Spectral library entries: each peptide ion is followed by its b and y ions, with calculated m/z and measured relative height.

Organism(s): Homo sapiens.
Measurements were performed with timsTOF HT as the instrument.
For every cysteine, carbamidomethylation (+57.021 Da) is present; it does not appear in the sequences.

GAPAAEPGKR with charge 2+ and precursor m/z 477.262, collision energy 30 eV
• 457.288,100 (y4)
• 497.235,28 (b6)
• 586.331,32 (y5)
• 657.368,43 (y6)
• 728.405,30 (y7)
• 825.458,33 (y8)

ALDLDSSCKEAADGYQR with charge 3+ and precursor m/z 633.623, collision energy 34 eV
• 300.155,50 (b3)
• 413.239,35 (b4)
• 466.241,39 (y3)
• 519.254,35 (y9++)
• 523.262,30 (y4)
• 528.266,21 (b5)
• 560.253,24 (b10++)
• 599.269,56 (y10++)
• 615.298,56 (b6)
• 638.289,23 (y5)
• 642.786,51 (y11++)
• 686.302,35 (y12++)
• 702.330,13 (b7)
• 709.326,100 (y6)
• 743.815,56 (y13++)
• 780.363,47 (y7)
• 800.357,78 (y14++)
• 857.870,43 (y15++)
• 862.361,19 (b8)
• 909.406,19 (y8)
• 914.413,26 (y16++)
• 1037.501,11 (y9)
• 1197.532,32 (y10)
• 1284.564,14 (y11)

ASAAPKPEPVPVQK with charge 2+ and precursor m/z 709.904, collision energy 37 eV
• 471.293,100 (y4)
• 667.414,60 (y6)
• 893.509,24 (y8)
• 948.515,15 (b10)
• 1118.657,55 (y10)
• 1144.636,30 (b12)

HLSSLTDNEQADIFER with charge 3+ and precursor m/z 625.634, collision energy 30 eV
• 538.298,73 (b5)
• 639.346,97 (b6)
• 750.378,34 (y6)
• 754.373,46 (b7)
• 878.437,100 (y7)

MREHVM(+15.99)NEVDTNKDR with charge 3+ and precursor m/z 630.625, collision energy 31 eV
• 522.224,100 (b8++)
• 532.284,47 (y4)
• 571.758,98 (b9++)
• 629.271,75 (b10++)
• 653.319,52 (b5)
• 748.358,25 (y6)
• 847.427,39 (y7)

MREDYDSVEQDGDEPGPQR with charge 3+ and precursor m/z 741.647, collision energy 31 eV
• 277.656,100 (y5++)
• 303.178,16 (y2)
• 342.177,85 (y6++)
• 400.230,23 (y3)
• 405.658,48 (b6++)
• 417.191,26 (b3)
• 449.174,24 (b7++)
• 457.252,43 (y4)
• 485.715,29 (y9++)
• 532.218,19 (b4)
• 549.744,24 (y10++)
• 554.305,66 (y5)
• 563.229,20 (b9++)
• 614.265,32 (y11++)
• 627.259,17 (b10++)
• 683.347,20 (y6)
• 684.772,48 (b11++)
• 695.282,23 (b5)
• 713.283,73 (b12++)
• 770.796,16 (b13++)
• 798.374,11 (y7)
• 810.309,28 (b6)
• 835.318,28 (b14++)
• 855.396,21 (y8)
• 883.844,15 (b15++)
• 897.341,19 (b7)
• 968.396,15 (y17++)
• 970.422,35 (y9)
• 996.409,19 (b8)
• 1024.911,41 (b18++)
• 1098.481,9 (y10)
• 1125.452,21 (b9)
• 1227.524,22 (y11)
• 1253.510,31 (b10)
• 1669.628,20 (b14)

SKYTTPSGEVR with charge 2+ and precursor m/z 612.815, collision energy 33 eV
• 460.251,100 (y4)
• 547.283,52 (y5)
• 581.293,24 (b5)
• 644.336,27 (y6)
• 745.384,33 (y7)
• 846.432,56 (y8)
• 1009.495,68 (y9)

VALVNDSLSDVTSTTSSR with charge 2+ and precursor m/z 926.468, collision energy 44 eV
• 284.197,100 (b3)
• 349.183,67 (y3)
• 383.265,49 (b4)
• 497.308,27 (b5)
• 551.278,55 (y5)
• 612.335,28 (b6)
• 638.310,64 (y6)
• 699.367,93 (b7)
• 739.358,29 (y7)
• 838.427,61 (y8)
• 1014.510,49 (b10)
• 1040.485,39 (y10)
• 1240.602,36 (y12)
• 1301.658,30 (b13)
• 1469.671,36 (y14)

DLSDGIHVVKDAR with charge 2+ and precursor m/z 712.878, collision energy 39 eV
• 246.156,80 (y2)
• 431.177,18 (b4)
• 488.199,49 (b5)
• 489.278,45 (y4)
• 588.346,48 (y5)
• 601.283,20 (b6)
• 687.415,88 (y6)
• 738.342,100 (b7)
• 824.474,45 (y7)
• 837.410,18 (b8)
• 936.479,36 (b9)
• 937.558,37 (y8)
• 1179.600,29 (b11)
• 1196.638,10 (y11)

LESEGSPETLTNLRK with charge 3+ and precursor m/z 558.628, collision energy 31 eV
• 243.134,28 (b2)
• 416.298,39 (y3)
• 530.341,34 (y4)
• 536.311,48 (y9++)
• 603.262,38 (b6)
• 608.338,46 (y11++)
• 631.389,48 (y5)
• 672.859,28 (y12++)
• 716.376,38 (y13++)
• 744.473,50 (y6)
• 764.386,33 (b14++)
• 780.897,100 (y14++)
• 829.357,24 (b8)
• 845.520,64 (y7)
• 930.405,46 (b9)
• 974.563,29 (y8)
• 1071.616,22 (y9)
• 1158.648,38 (y10)
• 1215.669,27 (y11)

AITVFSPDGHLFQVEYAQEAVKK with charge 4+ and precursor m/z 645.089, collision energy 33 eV
• 275.208,70 (y2)
• 286.176,50 (b3)
• 445.313,53 (y4)
• 533.282,100 (y9++)
• 574.356,31 (y5)
• 582.817,59 (y10++)
• 702.414,41 (y6)
• 720.380,100 (y12++)
• 773.452,48 (y7)
• 845.452,55 (y14++)
• 936.515,54 (y8)
• 980.002,50 (y17++)
• 1023.518,58 (y18++)
• 1065.557,16 (y9)
• 1097.052,27 (y19++)

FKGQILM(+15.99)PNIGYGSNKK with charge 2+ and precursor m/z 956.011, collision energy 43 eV
• 533.304,98 (y5)
• 574.335,94 (b5)
• 687.419,64 (b6)
• 753.389,40 (y7)
• 834.454,100 (b7)
• 1077.569,70 (y10)
• 1337.688,75 (y12)

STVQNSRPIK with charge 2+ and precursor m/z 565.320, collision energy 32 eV
• 260.197,45 (y2)
• 288.155,85 (b3)
• 357.250,31 (y3)
• 416.214,47 (b4)
• 513.351,91 (y4)
• 600.383,47 (y5)
• 617.289,61 (b6)
• 714.426,42 (y6)
• 773.390,46 (b7)
• 842.484,100 (y7)
• 941.553,38 (y8)
• 983.527,44 (b9)